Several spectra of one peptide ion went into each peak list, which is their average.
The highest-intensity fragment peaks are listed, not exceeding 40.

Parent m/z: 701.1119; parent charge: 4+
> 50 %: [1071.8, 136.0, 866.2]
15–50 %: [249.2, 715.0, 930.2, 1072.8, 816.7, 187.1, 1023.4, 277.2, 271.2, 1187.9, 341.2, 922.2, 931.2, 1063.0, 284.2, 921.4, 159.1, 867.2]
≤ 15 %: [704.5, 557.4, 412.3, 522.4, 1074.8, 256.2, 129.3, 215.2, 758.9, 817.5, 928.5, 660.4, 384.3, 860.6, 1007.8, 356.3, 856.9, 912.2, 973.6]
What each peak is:
341.2 → y3 +HGK
557.4 → y5 +SE
704.5 → y6 +F
758.9 → y13++
816.7 → y14++ +D
866.2 → y15++ +V
930.2 → y16++ +Q
1023.4 → y17++ +W
1071.8 → y18++ +P
715.0 → y18+++
277.2 → b2 +IY
660.4 → b6
129.3 → y1-H2O
187.1 → y2-NH3
249.2 → a2
928.5 → b16++ or y8-H2O
136.0 → immonium Y
159.1 → immonium W
Candidates, best first:
1) IYVGNLPWQVDDSRLVELFSEHGK (almost certain)
Theoretical neutral mass: 2800.4184 Da
Explained intensity: 62%
Cleavages seen: 10 of 23
Residues the ladder does not order: I1-Y2, V3-L6, D12-L18, S20-E21, H22-K24

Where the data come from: The sample analysed here came from Zea mays. Method used for fragmentation: HCD. Fragments were measured at unit resolution, so match them within 0.5 m/z.